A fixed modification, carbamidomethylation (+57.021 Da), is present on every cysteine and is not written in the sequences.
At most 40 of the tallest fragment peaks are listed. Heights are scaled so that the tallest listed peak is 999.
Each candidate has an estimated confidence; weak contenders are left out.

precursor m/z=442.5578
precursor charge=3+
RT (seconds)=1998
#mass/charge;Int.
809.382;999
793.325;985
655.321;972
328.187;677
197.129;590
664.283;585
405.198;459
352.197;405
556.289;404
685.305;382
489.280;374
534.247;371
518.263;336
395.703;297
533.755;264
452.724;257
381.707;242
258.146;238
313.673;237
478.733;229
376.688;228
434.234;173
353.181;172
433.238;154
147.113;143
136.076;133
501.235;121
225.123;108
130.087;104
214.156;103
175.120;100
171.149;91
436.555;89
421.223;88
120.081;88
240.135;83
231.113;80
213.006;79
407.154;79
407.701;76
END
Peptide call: QIQFGPHNEQK
Confidence: 0.99
Calculated monoisotopic mass: 1324.6524 Da
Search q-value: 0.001
Taxon: Homo sapiens
Measured neutral mass: 1324.652 Da
Termini: one end was not made by the enzyme
Order taken from the database: Q1-Q3, N8-Q10
Marked peaks: 809.382 (y7), 655.321 (y5), 405.198 (y7^2+), 352.197 (b3-H2O), 556.289 (b5-H2O), 534.247 (y9-NH3^2+), 518.263 (y4), 395.703 (b7-H2O^2+), 533.755 (y9-H2O^2+), 452.724 (b8-H2O^2+), 258.146 (y2-NH3), 478.733 (y8^2+), 376.688 (y6^2+), 353.181 (b3-NH3), 147.113 (y1), 501.235 (y4-NH3), 225.123 (b2-NH3), 130.087 (y1-NH3), 214.156 (a2), 436.555 (prec-H2O^3+), 120.081 (immonium F)

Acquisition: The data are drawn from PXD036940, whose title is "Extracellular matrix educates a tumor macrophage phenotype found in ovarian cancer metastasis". Organism(s): Homo sapiens. Sample conditions: clinical group: ovarian cancer metastasis; extract: ECM enrichment, urea solubilization, trypsin digest. Digestion was done with trypsin. Instrument: Q Exactive.